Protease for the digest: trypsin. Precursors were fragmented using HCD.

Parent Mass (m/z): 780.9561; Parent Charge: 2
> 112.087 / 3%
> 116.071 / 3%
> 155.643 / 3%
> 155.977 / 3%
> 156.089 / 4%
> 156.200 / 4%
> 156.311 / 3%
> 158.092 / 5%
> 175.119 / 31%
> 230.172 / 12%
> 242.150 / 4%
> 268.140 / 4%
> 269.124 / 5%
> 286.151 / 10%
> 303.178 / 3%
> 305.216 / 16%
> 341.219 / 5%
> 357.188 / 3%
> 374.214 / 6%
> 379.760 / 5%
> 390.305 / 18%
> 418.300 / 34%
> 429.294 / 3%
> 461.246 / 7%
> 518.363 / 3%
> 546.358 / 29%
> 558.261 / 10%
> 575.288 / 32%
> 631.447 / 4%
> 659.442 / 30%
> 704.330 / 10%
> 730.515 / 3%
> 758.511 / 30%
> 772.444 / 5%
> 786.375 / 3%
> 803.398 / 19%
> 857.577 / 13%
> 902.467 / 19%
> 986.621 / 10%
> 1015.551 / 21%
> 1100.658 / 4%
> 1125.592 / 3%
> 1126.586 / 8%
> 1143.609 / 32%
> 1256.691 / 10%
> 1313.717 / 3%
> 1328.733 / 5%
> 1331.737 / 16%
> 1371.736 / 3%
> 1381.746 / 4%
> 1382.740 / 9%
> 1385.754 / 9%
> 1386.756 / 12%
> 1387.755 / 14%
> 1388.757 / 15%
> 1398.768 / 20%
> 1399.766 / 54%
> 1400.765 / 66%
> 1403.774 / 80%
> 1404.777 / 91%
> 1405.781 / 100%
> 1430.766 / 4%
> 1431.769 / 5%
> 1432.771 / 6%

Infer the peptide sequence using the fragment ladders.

The precursor at m/z 780.9561 with charge 2+ has a neutral mass of 1559.898 Da.

y series, read from the C-terminus, starting from water plus a proton (19.018):
y1 175.119: +156.101 = R
y2 303.178: +128.059 = Q
y3 374.214: +71.036 = A
y4 461.246: +87.032 = S
y5 575.288: +114.042 = N
y6 704.330: +129.042 = E
y7 803.398: +99.068 = V
y8 902.467: +99.069 = V
y9 1015.551: +113.084 = L/I
y10 1143.609: +128.058 = Q
Mass difference, last y ion to MH+: 417.30 = L/I with the terminal +304.21

Starting from a proton (1.007), the b series reads from the N-terminus:
b1 418.300: +417.293 = L/I with the terminal +304.21
b2 546.358: +128.058 = Q
b3 659.442: +113.084 = L/I
b4 758.511: +99.069 = V
b5 857.577: +99.066 = V
b6 986.621: +129.044 = E
b7 1100.658: +114.037 = N

Matched to [TMTpro]-LQLVVENSAQR, 1559.896 Da calc. The steps do not tell L from I, so the letters chosen there are not shown by the ladders.

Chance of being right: 0.99
Peaks accounted for: 175.119 y1 | 303.178 y2 | 374.214 y3 | 461.246 y4 | 575.288 y5 | 704.330 y6 | 803.398 y7 | 902.467 y8 | 1015.551 y9 | 1143.609 y10 | 418.300 b1 | 546.358 b2 | 659.442 b3 | 758.511 b4 | 857.577 b5 | 986.621 b6 | 1100.658 b7 | 158.092 y1-17 | 286.151 y2-17 | 357.188 y3-17 | 558.261 y5-17 | 786.375 y7-17 | 1125.592 y10-18 | 1126.586 y10-17 | 390.305 a1 | 518.363 a2 | 631.447 a3 | 730.515 a4 | 772.444 p-17^2+ | 341.219 internal-QLV | 112.087 immonium R-17 | 305.216 whole tag